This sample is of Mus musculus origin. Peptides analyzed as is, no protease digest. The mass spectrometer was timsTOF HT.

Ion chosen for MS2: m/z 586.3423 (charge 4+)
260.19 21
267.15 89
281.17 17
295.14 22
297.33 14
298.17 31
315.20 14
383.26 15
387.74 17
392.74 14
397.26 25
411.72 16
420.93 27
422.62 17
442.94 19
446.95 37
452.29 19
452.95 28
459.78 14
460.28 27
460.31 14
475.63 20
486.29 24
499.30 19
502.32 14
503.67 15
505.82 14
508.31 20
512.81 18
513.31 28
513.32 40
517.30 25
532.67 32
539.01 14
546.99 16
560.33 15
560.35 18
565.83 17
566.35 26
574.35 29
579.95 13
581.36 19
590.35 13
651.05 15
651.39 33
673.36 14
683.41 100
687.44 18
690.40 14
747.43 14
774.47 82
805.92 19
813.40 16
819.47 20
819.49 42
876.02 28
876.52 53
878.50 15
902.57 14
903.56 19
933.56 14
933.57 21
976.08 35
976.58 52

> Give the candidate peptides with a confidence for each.
#1 FFPSIIHRITPMKSLNLSLK (confident)

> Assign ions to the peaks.
260.19 is y2 +LK | 460.31 is y4 +LS | 574.35 is y5 +N | 687.44 is y6 +L | 774.47 is y7 +S | 387.74 is y7++ | 902.57 is y8 +K | 517.30 is y9++ +M | 565.83 is y10++ +P | 819.47 is y14++ | 876.02 is y15++ +I | 976.08 is y17++ +SI | 651.05 is y17+++ | 683.41 is y18+++ +P | 295.14 is b2 +FF | 508.31 is y9-H2O++ | 267.15 is a2 | 298.17 is internal PSI | 876.52 is y15++ isotope | 976.58 is y17++ isotope

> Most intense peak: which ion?
The peak at m/z 683.41 is assigned to y18+++, which represents the last 18 residues (PSIIHRITPMKSLNLSLK), charge 3+.

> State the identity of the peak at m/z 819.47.
m/z 819.47 represents y14++, namely the last 14 residues (HRITPMKSLNLSLK), charge 2+.